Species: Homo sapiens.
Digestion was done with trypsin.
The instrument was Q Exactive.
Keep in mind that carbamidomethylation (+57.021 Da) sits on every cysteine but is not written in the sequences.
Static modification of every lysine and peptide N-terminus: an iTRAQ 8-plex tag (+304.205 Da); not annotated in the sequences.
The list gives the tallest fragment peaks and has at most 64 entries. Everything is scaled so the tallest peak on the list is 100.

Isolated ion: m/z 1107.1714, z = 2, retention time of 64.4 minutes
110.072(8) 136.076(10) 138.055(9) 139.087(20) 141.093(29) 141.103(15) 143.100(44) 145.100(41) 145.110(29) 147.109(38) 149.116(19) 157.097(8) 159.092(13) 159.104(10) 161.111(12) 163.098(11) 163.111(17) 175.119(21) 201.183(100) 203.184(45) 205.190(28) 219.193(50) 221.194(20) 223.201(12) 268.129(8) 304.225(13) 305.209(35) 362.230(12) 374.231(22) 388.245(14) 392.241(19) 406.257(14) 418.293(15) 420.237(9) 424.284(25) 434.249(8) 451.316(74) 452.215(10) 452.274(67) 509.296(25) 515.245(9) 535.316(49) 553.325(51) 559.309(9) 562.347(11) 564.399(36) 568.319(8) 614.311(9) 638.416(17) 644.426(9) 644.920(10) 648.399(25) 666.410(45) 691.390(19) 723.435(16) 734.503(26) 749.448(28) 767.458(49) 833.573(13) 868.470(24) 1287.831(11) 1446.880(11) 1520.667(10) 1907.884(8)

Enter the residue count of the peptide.
15 residues long.

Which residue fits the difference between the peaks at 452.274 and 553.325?
The residue mass of threonine (T) is 101.048, which matches the gap of 101.051.

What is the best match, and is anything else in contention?
FTITPSTTQVVGILK (confidence 99%)

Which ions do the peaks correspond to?
305.21: whole tag
424.28: a(1)
451.32: y(1)
452.27: b(1)
515.25: int. PSTTQ
535.32: b(2)-H2O
553.33: b(2)
564.40: y(2)
614.31: int. PSTTQV
638.42: a(3)
648.40: b(3)-H2O
666.41: b(3)
734.50: y(4)
749.45: b(4)-H2O
767.46: b(4)
833.57: y(5)
1446.88: y(11)

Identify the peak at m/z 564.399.
m/z 564.399 is labelled y(2), which refers to the last 2 residues (LK), charge 1+.

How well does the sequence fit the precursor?
Calc. m/z 1107.1719, error -0.4 ppm.

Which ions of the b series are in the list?
b1, b2, b3 and b4.

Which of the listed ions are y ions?
y1, y2, y4, y5 and y11.